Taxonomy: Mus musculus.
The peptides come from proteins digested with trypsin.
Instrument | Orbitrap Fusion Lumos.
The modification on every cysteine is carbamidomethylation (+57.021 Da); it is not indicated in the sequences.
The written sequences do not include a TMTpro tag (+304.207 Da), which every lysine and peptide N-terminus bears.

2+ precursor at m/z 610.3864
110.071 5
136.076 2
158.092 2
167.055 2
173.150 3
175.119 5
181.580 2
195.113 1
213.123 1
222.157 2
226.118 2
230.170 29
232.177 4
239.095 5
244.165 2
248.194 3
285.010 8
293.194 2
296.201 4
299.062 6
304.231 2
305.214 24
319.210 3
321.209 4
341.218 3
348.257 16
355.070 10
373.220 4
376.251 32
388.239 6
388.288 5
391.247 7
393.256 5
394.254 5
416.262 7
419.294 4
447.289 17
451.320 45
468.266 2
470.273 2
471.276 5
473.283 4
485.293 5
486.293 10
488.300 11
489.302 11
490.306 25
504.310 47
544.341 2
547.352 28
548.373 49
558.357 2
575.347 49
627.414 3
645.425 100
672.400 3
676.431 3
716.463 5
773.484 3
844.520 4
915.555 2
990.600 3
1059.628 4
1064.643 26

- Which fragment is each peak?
    195.113 int. PP
  226.118 int. GAP
  305.214 cleaved tag
  348.257 a(1)+
  376.251 b(1)+
  419.294 a(2)+
  447.289 b(2)+
  451.320 y(1)+
  504.310 b(3)+
  547.352 a(4)+
  548.373 y(2)+
  575.347 b(4)+
  627.414 y(3)-H2O+
  645.425 y(3)+
  672.400 b(5)+
  716.463 y(4)+
  773.484 y(5)+
  844.520 y(6)+

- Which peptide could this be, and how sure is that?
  {"AAGAPPK": 0.99}